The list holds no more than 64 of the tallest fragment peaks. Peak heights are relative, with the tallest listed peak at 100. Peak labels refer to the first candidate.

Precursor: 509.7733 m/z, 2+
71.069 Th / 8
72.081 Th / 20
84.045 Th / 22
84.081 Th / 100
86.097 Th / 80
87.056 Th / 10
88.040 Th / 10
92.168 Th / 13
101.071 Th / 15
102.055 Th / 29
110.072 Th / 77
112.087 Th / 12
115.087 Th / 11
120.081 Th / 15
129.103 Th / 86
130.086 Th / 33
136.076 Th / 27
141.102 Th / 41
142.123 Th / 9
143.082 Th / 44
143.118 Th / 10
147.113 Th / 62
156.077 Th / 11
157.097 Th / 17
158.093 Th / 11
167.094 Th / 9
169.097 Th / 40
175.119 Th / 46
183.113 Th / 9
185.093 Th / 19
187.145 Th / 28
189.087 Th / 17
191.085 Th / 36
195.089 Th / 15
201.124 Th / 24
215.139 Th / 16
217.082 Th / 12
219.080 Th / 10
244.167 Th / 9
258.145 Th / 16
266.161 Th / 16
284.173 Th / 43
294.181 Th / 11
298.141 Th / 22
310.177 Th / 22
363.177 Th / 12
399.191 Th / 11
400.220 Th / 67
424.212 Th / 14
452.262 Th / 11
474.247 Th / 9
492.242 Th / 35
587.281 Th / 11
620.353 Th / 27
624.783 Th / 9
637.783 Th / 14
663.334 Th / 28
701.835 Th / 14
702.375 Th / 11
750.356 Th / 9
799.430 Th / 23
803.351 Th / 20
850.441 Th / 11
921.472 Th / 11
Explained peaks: [(147.113, "y1"), (284.173, "y2"), (452.262, "y4"), (620.353, "y6"), (850.441, "y8"), (921.472, "y9"), (169.097, "b2"), (298.141, "b3"), (399.191, "b4"), (129.103, "y1-18"), (130.086, "y1-17"), (266.161, "y2-18"), (141.102, "a2"), (474.247, "PAPAH internal"), (84.045, "immonium E-18"), (84.081, "immonium K-17"), (102.055, "immonium E"), (110.072, "immonium H")]
Call: PAETPAPAHK
Certainty: 99%
PTMs: none; Formula: C45H71N13O14; Calculated monoisotopic mass: 1017.5243 Da; Mass error: +7.6 ppm; Matched intensity: 42%; Backbone bonds with an ion: 7 of 9; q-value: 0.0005; Source protein: Dihydrolipoyllysine-residue succinyltransferase component of 2-oxoglutarate dehydrogenase complex, mitochondrial (Dlst, Q9D2G2); Residues: 156-165; Residues the ladder does not order: P5-A6, P7-A8

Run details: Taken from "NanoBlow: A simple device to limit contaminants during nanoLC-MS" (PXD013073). Biological source: Mus musculus. The proteins were cleaved with trypsin. Precursors were fragmented using HCD; instrument: Q Exactive.